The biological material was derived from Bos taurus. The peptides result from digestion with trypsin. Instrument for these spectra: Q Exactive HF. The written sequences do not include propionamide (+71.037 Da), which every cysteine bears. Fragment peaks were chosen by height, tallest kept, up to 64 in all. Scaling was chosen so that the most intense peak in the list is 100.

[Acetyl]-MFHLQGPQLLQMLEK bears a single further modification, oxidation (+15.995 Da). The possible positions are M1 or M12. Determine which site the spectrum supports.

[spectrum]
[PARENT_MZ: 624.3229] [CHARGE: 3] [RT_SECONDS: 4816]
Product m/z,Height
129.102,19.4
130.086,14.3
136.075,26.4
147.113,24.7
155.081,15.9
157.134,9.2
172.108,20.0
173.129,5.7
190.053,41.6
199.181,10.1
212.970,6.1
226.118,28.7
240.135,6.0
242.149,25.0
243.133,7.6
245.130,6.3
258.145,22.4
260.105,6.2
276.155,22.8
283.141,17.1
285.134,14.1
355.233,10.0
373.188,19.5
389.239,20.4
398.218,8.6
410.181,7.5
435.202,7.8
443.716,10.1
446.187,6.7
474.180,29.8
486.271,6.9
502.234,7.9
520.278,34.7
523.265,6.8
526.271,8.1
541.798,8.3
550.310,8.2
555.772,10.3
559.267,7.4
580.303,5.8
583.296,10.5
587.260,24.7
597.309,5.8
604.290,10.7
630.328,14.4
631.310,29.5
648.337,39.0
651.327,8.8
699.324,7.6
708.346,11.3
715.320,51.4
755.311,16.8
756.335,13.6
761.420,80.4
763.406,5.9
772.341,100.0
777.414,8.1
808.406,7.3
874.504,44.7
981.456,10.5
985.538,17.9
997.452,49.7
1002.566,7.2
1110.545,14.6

The position is M1, as in [Acetyl]-M[Oxidation]FHLQGPQLLQMLEK. The signal assigned to b5 at 715.320, y6 at 761.420 and b6 at 772.341 is compatible with M1 and not with M12.

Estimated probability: 99%
What each peak is:
y1-H2O	129.102
y1-NH3	130.086
y1	147.113
internal GP	155.081
b1	190.053
internal PQ	226.118
internal LQ	242.149
internal LE	243.133
internal ML	245.130
y2-H2O	258.145
internal QM	260.105
y2	276.155
internal QGP	283.141
b4-H2O++	285.134
internal QLL	355.233
internal LQM	373.188
y3	389.239
internal FHL	398.218
b3-CH4SO	410.181
b7++	435.202
a3	446.187
b3	474.180
internal LLQM	486.271
internal QMLE	502.234
y4	520.278
b4-CH4SO	523.265
y9-NH3++	541.798
y9++	550.310
b9++	555.772
a4	559.267
b4	587.260
y5-H2O	630.328
y5-NH3	631.310
y5	648.337
b5-CH4SO	651.327
b6-CH4SO	708.346
b5	715.320
b6-NH3	755.311
y6	761.420
b6	772.341
y7	874.504
y8-NH3	985.538
b8	997.452
y8	1002.566
b9	1110.545